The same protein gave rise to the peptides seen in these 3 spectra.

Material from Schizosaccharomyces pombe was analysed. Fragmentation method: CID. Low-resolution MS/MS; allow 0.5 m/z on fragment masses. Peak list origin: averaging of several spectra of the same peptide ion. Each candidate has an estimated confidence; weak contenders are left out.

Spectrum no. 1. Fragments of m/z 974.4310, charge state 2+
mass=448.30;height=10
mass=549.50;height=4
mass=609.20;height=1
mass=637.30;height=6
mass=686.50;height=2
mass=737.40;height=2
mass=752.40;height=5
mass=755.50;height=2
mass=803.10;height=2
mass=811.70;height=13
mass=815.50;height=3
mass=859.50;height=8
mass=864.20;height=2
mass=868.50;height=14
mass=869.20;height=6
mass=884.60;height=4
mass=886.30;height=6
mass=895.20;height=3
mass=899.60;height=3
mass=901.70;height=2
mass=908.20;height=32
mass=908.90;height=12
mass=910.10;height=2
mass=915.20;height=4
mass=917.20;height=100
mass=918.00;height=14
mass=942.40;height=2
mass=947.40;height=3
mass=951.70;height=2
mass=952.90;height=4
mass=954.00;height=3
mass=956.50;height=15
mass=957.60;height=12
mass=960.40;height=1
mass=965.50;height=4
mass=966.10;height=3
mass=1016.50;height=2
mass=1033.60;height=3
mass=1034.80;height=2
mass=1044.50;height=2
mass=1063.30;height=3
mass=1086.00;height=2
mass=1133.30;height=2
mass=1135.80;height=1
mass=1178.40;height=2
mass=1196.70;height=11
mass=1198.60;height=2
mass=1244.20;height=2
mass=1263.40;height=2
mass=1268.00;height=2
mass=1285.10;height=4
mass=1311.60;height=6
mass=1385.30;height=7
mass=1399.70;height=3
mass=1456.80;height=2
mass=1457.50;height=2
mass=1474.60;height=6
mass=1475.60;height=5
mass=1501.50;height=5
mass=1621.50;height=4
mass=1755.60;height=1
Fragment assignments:
917.20	y15++
908.20	y15-H2O++
868.50	y14++ or y8-H2O
811.70	y13++
1196.70	y10
448.30	y4
859.50	y14-H2O++
637.30	b5
1311.60	y11
1474.60	y12
886.30	y8
752.40	b6
1475.60	y12 iso1
549.50	y5
915.20	b7
965.50	p-H2O++
1033.60	y9
815.50	y7
1399.70	b11
1044.50	b8-H2O
1456.80	y12-H2O
686.50	y6
1016.50	y9-NH3
Match: DPNFYDYFAEHTPFGK
Reliability: 0.99

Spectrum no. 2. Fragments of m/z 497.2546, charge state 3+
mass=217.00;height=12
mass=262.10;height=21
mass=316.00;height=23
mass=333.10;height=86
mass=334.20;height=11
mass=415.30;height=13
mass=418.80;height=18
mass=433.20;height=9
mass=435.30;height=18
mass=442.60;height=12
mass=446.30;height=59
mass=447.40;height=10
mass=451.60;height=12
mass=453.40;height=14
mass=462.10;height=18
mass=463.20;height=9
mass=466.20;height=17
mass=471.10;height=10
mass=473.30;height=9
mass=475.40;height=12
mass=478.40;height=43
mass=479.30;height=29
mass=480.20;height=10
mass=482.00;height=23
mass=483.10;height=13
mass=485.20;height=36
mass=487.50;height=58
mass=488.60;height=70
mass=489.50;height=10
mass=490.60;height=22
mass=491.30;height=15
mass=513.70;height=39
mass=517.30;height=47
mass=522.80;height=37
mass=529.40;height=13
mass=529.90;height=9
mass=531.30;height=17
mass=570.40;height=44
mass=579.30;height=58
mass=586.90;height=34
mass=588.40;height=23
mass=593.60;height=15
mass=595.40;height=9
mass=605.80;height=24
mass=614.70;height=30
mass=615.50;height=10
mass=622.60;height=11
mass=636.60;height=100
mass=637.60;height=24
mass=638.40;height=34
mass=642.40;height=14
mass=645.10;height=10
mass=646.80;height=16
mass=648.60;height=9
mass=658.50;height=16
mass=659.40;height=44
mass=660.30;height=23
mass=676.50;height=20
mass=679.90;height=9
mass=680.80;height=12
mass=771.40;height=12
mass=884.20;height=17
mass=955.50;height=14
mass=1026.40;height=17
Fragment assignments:
333.10	y3
446.30	y4
487.50	b9++
579.30	b11++
517.30	y5
478.40	b9-H2O++
513.70	b10-H2O++
522.80	b10++
614.70	b12++
605.80	b12-H2O++
588.40	y6
262.10	y2
658.50	b13++
491.30	p-H2O+++
680.80	y13++
447.40	y4 iso1
473.30	y9++
Match: EATKDDELAALASR
Reliability: 0.99

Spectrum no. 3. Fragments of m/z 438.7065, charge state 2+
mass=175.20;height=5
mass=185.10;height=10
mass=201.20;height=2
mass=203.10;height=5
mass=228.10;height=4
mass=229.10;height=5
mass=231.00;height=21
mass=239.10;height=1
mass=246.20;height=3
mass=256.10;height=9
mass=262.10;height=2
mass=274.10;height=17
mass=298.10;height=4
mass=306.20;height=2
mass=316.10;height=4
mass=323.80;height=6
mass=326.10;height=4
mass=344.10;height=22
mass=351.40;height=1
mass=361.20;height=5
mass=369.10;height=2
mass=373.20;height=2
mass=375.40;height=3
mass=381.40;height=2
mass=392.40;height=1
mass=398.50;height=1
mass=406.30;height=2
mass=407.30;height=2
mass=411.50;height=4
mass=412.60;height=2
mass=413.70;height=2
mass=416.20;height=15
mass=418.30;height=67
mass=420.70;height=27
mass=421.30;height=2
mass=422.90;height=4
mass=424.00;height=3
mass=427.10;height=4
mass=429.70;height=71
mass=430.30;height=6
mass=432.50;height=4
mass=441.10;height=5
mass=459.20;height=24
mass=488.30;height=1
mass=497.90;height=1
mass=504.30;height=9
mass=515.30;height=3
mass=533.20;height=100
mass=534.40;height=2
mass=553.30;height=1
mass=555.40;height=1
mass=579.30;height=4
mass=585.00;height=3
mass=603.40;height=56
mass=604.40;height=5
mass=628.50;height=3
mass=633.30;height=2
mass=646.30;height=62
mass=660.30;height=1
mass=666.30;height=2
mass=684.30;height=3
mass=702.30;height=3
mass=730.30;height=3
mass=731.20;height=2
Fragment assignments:
533.20	y5
429.70	p-H2O++
418.30	y4
646.30	y6
459.20	b4
344.10	b3
231.00	b2
274.10	y2
256.10	y2-H2O
361.20	y3
203.10	a2
175.20	y1
441.10	b4-H2O
316.10	a3
326.10	b3-H2O
702.30	b7
515.30	y5-H2O
684.30	b7-H2O
Match: DDLDGSVR
Reliability: 0.99

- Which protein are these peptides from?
  MICOS complex subunit mic60 (mic60, O59725).

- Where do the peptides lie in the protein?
  DPNFYDYFAEHTPFGK (88-103), EATKDDELAALASR (402-415), DDLDGSVR (494-501).

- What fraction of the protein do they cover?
  They account for 38 of the protein's 550 residues (7%).